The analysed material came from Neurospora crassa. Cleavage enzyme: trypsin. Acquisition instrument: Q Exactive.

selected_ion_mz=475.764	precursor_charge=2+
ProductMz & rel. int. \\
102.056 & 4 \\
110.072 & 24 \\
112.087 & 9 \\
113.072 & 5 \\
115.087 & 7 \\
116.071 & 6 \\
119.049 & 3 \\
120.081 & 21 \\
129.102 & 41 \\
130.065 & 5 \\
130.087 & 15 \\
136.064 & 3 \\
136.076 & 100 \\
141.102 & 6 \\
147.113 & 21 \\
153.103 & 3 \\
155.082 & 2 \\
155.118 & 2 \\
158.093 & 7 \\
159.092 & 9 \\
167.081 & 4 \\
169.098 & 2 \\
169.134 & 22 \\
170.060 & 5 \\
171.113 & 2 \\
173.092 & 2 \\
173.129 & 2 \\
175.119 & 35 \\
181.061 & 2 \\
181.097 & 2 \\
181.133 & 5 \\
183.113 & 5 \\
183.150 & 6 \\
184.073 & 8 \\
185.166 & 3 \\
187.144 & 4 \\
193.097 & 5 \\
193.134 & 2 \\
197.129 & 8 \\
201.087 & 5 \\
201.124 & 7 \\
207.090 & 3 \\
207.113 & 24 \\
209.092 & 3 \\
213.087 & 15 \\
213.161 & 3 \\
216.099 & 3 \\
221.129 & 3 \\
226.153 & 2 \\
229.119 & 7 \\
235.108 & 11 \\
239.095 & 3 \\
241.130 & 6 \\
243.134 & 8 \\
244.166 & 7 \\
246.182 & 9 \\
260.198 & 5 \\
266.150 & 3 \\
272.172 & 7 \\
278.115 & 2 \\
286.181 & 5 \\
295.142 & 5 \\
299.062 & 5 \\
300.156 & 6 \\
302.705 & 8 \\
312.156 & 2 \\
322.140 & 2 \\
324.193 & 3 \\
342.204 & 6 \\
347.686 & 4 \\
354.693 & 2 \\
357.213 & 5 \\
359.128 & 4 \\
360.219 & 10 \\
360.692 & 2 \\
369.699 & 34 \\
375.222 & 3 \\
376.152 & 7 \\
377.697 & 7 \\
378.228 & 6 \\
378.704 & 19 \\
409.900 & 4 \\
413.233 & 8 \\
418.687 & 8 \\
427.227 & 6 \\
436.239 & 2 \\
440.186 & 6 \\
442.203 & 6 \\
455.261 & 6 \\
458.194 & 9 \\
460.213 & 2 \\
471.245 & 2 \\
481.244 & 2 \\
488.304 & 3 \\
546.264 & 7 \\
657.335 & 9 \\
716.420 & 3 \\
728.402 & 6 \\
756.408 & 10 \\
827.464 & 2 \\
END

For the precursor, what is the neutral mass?
From (m/z − 1.00728) × 2 we get 949.513 Da.

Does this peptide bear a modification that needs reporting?
None.

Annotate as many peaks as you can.
102.056 -> imm E | 129.102 -> y1-H2O | 130.087 -> y1-NH3 | 136.076 -> imm Y | 147.113 -> y1 | 207.113 -> a2 | 235.108 -> b2 | 246.182 -> y2 | 300.156 -> internal AEV | 324.193 -> internal EVI-H2O | 342.204 -> internal EVI | 357.213 -> y3-H2O | 375.222 -> y3 | 471.245 -> internal EVIE | 488.304 -> y4 | 716.420 -> y6

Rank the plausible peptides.
YAEVIEVK
Match confidence: 0.99
Lower-ranked matches: -

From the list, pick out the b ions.
b2.

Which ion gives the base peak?
Peak at m/z 136.076, assigned imm Y: the immonium ion of tyrosine.